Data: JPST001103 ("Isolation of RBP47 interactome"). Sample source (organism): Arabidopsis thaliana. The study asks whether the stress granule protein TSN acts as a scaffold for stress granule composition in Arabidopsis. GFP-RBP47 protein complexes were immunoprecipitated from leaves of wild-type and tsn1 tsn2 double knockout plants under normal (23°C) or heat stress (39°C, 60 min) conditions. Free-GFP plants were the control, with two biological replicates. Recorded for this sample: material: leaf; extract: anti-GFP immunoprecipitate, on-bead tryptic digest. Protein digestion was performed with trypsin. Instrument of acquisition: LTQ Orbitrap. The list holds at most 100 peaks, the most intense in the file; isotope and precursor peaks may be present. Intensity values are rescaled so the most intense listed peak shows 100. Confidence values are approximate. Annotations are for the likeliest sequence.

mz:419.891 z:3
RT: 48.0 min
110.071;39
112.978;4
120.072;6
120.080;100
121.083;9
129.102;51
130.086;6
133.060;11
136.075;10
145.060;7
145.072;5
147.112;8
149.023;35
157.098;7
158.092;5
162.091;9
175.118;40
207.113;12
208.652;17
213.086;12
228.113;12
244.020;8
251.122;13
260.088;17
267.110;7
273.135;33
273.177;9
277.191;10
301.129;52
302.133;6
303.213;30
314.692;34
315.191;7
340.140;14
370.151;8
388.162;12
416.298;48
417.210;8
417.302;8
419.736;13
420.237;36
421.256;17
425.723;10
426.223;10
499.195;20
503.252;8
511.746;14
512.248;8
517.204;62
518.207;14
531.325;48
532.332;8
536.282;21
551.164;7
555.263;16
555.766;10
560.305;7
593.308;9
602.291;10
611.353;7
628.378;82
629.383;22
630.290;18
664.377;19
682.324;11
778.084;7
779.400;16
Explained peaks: 175.12 is y1; 303.21 is y2; 416.30 is y3; 208.65 is y3^2; 531.33 is y4; 628.38 is y5; 314.69 is y5^2; 301.13 is b2; 388.16 is b3; 517.20 is b4; 630.29 is b5; 158.09 is y1-NH3; 611.35 is y5-NH3; 370.15 is b3-H2O; 499.20 is b4-H2O; 273.14 is a2; 602.29 is a5; 213.09 is PD internal; 110.07 is Imm-H; 136.08 is Imm-Y; 302.13 is b2 iso1; 315.19 is y5^2 iso1; 417.30 is y3 iso1; 518.21 is b4 iso1; 532.33 is y4 iso1; 629.38 is y5 iso1
First choice: HYSELPDIKR (0.99)
Molecular formula: C56H88N16O17
Monoisotopic mass: 1256.6513 Da
Intensity explained: 52%
Backbone bonds with an ion: 8 of 9
Order taken from the database: H1-Y2